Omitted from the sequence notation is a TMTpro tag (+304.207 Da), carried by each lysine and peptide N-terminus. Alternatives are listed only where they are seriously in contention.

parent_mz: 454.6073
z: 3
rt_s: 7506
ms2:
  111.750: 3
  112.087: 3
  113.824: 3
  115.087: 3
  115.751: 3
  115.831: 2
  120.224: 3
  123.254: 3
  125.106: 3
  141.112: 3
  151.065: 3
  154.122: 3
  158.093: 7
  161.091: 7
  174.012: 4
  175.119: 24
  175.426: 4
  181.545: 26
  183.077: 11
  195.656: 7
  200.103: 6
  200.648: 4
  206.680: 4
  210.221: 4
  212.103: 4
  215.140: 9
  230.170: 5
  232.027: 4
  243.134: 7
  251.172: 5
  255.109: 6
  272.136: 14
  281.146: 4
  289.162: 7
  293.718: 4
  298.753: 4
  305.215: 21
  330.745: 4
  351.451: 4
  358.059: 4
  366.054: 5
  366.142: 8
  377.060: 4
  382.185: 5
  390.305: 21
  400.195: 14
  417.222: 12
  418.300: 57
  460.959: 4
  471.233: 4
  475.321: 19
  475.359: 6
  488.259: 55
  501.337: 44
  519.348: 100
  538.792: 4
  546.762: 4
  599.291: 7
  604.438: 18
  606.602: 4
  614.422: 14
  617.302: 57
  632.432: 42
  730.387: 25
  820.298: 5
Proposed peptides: {"ITLLEAQNR": "99%"}
Modifications: only the fixed ones | Formula: C53[13C]7H105N15[15N]2O18 | Mass error: +0.1 ppm | Neutral mass: 1360.800 Da | Residues the ladder does not order: none
Labelled peaks: b2 519.35; b1 418.30; y5 617.30; y4 488.26; b2-H2O 501.34; b3 632.43; y6 730.39; y1 175.12; a1 390.31; cleaved tag 305.22; a3 604.44; y3-NH3 400.20; y2-NH3 272.14; b3-H2O 614.42; y3 417.22; int TL 215.14; int LE 243.13; y1-NH3 158.09; y5-H2O 599.29; y2 289.16; int AQ 200.10; y4-NH3 471.23; R-NH3 immonium 112.09

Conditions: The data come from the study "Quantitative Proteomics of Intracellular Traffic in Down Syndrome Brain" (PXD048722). Sample species: Mus musculus. Experimental condition: strain: Ts65Dn x B6C3F1 offspring; material: cerebral cortex synaptic fraction; extract: Triton-insoluble synaptic fraction. Protease used: trypsin. The instrument was Orbitrap Fusion.